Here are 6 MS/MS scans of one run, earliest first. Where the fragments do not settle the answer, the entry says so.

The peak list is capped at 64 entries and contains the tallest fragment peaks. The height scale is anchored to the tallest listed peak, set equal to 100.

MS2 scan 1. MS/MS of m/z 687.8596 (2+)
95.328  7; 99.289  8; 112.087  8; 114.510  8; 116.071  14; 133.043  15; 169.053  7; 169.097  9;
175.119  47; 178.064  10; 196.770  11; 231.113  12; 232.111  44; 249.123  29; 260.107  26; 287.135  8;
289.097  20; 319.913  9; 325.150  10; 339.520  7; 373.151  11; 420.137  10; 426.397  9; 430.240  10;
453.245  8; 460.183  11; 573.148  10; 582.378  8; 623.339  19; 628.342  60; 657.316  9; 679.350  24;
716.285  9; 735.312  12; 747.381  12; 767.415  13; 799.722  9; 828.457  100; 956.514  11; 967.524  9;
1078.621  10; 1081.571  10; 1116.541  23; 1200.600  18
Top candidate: unassigned

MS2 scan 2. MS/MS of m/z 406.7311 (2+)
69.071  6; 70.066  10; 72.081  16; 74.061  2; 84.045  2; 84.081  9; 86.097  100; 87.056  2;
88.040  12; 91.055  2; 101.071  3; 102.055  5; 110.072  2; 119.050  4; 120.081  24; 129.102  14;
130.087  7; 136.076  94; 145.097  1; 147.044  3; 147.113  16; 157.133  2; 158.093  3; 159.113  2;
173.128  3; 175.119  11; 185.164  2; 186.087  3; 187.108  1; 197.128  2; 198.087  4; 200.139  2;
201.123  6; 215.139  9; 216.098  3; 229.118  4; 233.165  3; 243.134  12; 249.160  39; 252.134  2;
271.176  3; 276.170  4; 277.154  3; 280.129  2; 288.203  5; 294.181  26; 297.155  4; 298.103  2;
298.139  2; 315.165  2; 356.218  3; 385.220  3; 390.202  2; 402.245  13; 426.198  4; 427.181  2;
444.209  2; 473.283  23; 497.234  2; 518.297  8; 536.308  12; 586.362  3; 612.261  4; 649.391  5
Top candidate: unknown

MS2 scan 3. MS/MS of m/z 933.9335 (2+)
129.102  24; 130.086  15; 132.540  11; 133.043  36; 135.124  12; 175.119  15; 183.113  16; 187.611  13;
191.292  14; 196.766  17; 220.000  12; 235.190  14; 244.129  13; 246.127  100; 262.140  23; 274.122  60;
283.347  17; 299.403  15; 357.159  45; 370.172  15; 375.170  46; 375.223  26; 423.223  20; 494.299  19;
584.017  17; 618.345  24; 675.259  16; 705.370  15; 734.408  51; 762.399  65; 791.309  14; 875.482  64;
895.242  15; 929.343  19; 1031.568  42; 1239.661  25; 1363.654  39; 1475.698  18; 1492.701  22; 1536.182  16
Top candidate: C[Carbamidomethyl]LTENTELC[Carbamidomethyl]ELLTDR, 0.65; else none of these, 0.35
Peak assignments: 175.119: y1; 1363.654: y11; 1492.701: y12; 274.122: b2; 375.170: b3; 357.159: b3-H2O; 133.043: a1; 246.127: a2

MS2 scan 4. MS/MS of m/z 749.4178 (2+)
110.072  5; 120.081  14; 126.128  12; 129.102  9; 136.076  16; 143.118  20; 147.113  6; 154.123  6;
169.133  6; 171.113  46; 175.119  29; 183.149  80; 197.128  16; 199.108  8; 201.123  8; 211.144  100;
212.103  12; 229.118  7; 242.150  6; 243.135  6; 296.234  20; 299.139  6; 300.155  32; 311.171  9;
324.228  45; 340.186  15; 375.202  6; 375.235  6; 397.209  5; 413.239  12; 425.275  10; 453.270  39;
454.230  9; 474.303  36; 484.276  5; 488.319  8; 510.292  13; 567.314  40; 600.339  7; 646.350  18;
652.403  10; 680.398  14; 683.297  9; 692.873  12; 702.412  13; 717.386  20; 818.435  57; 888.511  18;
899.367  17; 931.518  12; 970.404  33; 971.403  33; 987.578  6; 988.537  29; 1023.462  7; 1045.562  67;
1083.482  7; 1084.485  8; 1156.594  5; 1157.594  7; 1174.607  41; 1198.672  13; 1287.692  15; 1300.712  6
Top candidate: no confident match

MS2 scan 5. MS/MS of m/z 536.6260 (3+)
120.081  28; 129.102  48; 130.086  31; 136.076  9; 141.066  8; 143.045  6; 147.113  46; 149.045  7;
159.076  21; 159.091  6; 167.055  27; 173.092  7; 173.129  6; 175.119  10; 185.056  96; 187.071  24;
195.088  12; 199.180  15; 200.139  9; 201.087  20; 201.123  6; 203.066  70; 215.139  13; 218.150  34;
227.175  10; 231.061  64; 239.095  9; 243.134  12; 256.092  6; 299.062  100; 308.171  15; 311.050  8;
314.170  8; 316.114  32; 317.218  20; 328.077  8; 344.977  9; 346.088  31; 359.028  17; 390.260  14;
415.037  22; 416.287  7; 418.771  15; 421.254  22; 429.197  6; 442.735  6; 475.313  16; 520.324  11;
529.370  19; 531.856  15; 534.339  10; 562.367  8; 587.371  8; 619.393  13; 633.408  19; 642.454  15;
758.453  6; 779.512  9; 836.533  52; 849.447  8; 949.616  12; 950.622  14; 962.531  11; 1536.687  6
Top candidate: unknown

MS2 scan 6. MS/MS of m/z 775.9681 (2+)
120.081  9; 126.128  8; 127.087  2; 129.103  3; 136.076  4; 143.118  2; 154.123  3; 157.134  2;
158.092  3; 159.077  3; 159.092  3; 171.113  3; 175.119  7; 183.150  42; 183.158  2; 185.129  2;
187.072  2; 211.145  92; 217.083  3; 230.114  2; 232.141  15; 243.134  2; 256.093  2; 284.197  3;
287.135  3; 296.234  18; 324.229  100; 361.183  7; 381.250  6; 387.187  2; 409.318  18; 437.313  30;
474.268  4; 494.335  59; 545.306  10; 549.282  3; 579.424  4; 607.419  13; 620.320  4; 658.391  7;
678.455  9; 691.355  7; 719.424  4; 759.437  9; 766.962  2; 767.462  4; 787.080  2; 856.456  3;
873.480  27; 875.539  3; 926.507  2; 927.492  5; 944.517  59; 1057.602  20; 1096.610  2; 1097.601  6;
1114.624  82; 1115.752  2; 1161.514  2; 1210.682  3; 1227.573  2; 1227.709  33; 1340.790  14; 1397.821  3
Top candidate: unassigned

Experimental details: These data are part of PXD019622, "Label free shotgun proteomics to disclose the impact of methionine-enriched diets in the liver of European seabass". The analysed material came from Dicentrarchus labrax. Experimental condition: material: liver; time: 85 days of feeding. Digestion: trypsin. Spectrometer: Q Exactive.